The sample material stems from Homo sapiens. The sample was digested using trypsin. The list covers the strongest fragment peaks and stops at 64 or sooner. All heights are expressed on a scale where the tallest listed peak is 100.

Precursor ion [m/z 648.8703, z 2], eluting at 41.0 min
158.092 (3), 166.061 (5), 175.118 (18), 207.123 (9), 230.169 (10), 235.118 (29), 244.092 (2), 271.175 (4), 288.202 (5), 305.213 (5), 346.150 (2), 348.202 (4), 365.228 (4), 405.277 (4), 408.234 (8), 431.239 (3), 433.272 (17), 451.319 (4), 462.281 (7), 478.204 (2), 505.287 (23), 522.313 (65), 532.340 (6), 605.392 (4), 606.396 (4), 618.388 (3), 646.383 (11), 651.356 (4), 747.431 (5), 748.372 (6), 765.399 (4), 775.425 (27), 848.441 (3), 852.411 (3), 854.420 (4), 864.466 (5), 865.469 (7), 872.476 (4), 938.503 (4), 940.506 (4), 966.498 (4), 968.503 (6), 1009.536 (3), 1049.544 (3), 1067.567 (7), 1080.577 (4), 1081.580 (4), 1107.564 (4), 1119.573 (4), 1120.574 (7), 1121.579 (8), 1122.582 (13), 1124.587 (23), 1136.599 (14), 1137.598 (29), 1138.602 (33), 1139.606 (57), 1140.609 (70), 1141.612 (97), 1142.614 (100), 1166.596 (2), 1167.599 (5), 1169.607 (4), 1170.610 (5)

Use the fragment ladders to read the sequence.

The uncharged mass of the precursor at m/z 648.8703 (2+) is 1295.726 Da.

y series | from C-terminus | start H2O + H+ (19.018):
y1 175.118: +156.100 = R
y2 288.202: +113.084 = L/I
y4 522.313: +234.111 = tentatively A + Y, or F + S, or H + P, order unknown
y5 651.356: +129.043 = E
y6 765.399: +114.043 = N
y7 864.466: +99.067 = V
Between the last y ion and the whole peptide (MH+): 432.27 = Q with the terminal +304.21

b series (read from the N-terminus; start 1.007, a proton):
b1 433.272: +432.265 = Q with the terminal +304.21
b2 532.340: +99.068 = V
b3 646.383: +114.043 = N
b4 775.425: +129.042 = E
b5 872.476: +97.051 = P
b6 1009.536: +137.060 = H
Gap from the last b ion to MH+ - H2O: 269.19 = tentatively L/I + R, order unknown

The sequence assigned to this spectrum is [TMTpro]-QVNEPHIR, and its computed mass is 1295.727 Da. Caveat: nothing in these steps tells L from I.

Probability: 0.99
Labelled peaks:
158.09  y1-NH3
175.12  y1
271.18  y2-NH3
288.20  y2
305.21  whole tag
348.20  PHI internal
405.28  a1
408.23  y3-NH3
433.27  b1
478.20  NEPH internal
505.29  y4-NH3
522.31  y4
532.34  b2
618.39  a3
646.38  b3
651.36  y5
747.43  a4
748.37  y6-NH3
765.40  y6
775.43  b4
864.47  y7
872.48  b5
1009.54  b6